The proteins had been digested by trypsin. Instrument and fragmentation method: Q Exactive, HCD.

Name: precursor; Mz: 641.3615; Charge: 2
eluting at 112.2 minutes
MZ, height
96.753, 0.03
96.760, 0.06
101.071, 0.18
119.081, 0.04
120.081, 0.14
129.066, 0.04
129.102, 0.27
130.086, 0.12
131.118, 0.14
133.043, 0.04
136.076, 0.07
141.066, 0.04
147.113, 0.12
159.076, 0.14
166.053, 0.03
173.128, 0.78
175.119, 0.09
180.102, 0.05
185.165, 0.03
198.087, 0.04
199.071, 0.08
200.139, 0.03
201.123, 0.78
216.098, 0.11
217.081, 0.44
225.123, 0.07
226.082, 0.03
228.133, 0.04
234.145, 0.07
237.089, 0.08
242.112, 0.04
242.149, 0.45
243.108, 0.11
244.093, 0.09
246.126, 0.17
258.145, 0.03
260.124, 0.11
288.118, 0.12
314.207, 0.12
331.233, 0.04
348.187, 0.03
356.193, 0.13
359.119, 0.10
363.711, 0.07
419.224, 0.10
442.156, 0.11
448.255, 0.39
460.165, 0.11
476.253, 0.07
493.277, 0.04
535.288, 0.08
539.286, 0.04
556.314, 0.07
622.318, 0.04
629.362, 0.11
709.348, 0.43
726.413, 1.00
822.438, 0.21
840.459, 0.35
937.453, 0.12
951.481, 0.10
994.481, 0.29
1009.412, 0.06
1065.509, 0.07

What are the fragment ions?
y(1) +K	147.113
y(2) +S	234.145
y(3) +N	348.187
y(4) +A	419.224
y(6) +PL	629.362
y(7) +P	726.413
y(7)(2+)	363.711
y(8) +N	840.459
b(2) +TV	201.123
b(3) +L	314.207
y(1)-18	129.102
y(1)-17	130.086
y(9)-17	951.481
y(9)-17(2+)	476.253
b(5)-17	539.286
a(2)	173.128
int(LQ)	242.149
int(QN)	243.108
int(LQN)	356.193
int(PPLAN)	493.277
Imm-Q	101.071

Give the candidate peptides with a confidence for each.
  TVLQNPPLANSK, 0.99

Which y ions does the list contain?
y1, y2, y3, y4, y6, y7 and y8.